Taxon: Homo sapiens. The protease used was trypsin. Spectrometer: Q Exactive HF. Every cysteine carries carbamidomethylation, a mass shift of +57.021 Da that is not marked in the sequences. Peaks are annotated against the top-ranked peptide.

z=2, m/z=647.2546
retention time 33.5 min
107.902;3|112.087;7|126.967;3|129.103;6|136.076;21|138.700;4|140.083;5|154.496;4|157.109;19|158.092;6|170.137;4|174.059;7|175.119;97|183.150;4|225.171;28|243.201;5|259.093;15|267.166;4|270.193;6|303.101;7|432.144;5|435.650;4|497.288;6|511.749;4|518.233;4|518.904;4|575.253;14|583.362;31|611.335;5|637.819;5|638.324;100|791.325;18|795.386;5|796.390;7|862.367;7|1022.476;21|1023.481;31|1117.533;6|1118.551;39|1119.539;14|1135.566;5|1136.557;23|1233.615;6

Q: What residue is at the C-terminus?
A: Arginine, i.e. R.

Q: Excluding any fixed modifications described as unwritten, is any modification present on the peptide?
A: Modified: yes (acetylation on the N-terminus).

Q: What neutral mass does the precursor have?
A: The m/z less the proton mass (1.00728), all multiplied by 2, is 1292.495 Da.

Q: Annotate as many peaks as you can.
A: y1 +R (175.119) | y5 (518.233) | y6 +G (575.253) | y8 +SE (791.325) | y9 +A (862.367) | b1 +[Acetyl]-M (174.059) | b2 +E (303.101) | b3 +E (432.144) | y1-18 (157.109) | y1-17 (158.092) | R-17 immonium (112.087)

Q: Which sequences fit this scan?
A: [Acetyl]-MEEASEGGGNDR (high)

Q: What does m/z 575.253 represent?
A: The peak at m/z 575.253 comes from y6, that is, the last 6 residues (GGGNDR), charge 1+.

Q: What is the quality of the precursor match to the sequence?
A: +0.6 ppm, based on a calculated m/z of 647.2542.

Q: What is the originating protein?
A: Vesicle-associated membrane protein 8 (VAMP8, Q9BV40), residues 1 to 12.

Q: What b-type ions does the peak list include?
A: b1, b2 and b3.